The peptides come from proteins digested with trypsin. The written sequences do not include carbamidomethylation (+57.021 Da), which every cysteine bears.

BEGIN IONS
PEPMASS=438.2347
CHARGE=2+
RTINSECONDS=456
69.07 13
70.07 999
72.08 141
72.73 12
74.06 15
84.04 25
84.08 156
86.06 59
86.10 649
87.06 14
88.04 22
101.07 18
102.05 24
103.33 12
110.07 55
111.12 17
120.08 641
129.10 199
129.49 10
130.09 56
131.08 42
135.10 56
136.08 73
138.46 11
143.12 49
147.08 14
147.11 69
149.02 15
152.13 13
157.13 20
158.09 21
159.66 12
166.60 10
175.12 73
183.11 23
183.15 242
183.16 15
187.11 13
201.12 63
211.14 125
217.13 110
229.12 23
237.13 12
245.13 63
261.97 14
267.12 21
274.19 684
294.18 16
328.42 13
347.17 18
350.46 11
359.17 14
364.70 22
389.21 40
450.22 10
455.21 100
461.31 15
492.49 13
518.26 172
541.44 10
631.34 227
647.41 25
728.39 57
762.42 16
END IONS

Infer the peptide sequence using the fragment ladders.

Precursor m/z 438.2347 at 2+ works out to 874.455 Da neutral mass.

The y ladder begins at 19.018 (water plus a proton) and is read from the C-terminus:
y1 175.12: +156.10 = R
y2 274.19: +99.07 = V
y3 389.21: +115.02 = D
y4 518.26: +129.05 = E
y5 631.34: +113.08 = L/I
y6 728.39: +97.05 = P
Final y -> MH+: 147.07 = F

The peptide assignment is FPLEDVR, for which the calculated mass is 874.455 Da. The masses do not tell L from I, so that choice is not read from the ladders.

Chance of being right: 99%
Fragment annotation:
- 175.12: y(1)
- 274.19: y(2)
- 389.21: y(3)
- 518.26: y(4)
- 631.34: y(5)
- 728.39: y(6)
- 364.70: y(6)++
- 245.13: b(2)
- 158.09: y(1)-NH3
- 217.13: a(2)
- 183.15: PL-CO internal
- 211.14: PL internal
- 455.21: PLED internal
- 70.07: Imm-P
- 72.08: Imm-V
- 84.04: Imm-E-H2O
- 86.10: Imm-L/I
- 88.04: Imm-D
- 102.05: Imm-E
- 120.08: Imm-F